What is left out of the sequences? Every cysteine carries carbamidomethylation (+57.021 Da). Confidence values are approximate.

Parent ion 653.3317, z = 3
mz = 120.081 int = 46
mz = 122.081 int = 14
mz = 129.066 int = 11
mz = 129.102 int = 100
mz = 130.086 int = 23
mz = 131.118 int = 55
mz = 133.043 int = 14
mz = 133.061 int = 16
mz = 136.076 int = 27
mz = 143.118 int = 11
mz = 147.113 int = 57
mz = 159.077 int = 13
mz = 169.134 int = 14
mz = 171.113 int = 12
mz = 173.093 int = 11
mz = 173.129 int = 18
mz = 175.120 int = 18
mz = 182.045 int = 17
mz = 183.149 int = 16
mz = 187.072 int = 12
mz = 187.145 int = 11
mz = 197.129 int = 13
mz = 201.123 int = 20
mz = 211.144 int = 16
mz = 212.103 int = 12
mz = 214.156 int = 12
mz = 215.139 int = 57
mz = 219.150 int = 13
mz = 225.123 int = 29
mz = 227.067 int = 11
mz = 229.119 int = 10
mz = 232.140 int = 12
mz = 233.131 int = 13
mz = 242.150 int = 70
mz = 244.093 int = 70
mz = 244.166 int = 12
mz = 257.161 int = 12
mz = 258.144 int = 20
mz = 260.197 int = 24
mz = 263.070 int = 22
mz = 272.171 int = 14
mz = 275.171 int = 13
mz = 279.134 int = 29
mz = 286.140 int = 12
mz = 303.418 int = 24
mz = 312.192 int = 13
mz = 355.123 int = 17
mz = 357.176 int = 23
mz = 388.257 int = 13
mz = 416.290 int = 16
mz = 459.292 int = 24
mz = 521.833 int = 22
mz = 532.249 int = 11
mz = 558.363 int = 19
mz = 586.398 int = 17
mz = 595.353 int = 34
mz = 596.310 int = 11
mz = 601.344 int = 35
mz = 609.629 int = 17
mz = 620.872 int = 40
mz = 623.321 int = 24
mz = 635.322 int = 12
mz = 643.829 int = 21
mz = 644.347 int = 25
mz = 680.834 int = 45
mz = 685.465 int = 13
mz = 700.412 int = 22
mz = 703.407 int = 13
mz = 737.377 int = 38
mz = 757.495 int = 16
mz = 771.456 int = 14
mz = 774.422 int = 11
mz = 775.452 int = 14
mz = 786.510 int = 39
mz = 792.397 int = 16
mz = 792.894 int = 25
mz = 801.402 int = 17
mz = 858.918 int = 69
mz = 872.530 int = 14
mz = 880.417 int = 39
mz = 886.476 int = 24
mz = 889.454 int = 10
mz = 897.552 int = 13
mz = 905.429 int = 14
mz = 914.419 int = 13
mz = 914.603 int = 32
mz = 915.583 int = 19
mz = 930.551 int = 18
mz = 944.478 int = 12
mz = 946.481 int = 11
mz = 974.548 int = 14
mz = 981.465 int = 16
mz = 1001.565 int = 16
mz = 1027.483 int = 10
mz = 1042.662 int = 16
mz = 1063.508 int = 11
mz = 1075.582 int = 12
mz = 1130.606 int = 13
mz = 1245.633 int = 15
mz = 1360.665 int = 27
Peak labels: 147.113 -> y1 +K, 275.171 -> y2 +Q, 388.257 -> y3 +L, 459.292 -> y4 +A, 558.363 -> y5 +V, 757.495 -> y7 +AK, 872.530 -> y8 +D, 1001.565 -> y9 +E, 1130.606 -> y10 +E, 1245.633 -> y11 +D, 623.321 -> y11++, 1360.665 -> y12 +D, 680.834 -> y12++, 737.377 -> y13++ +L, 801.402 -> y14++ +Q, 858.918 -> y15++ +D, 242.150 -> b2 +LQ, 357.176 -> b3 +D, 129.102 -> y1-H2O, 130.086 -> y1-NH3, 257.161 -> y2-H2O, 258.144 -> y2-NH3, 792.397 -> y14-H2O++, 792.894 -> y14-NH3++, 225.123 -> b2-NH3, 214.156 -> a2
Potential peptides:
- LQDQLDDEEDAKVALQK (0.99)
PTMs: none
Precursor error: +4.7 ppm
Taxon: Stylophora pistillata
Order taken from the database: L1-Q2, A11-K12

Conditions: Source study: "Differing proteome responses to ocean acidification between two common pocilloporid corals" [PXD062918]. Species of origin: Stylophora pistillata. Conditions of this sample: material: whole body tissue; treatment: seawater pCO2 ~480 ppm (control); time: 62 days; medium: seawater at 28 C; method: Q Exactive HF, label-free. The proteins underwent trypsin digestion. Fragmentation was done with HCD.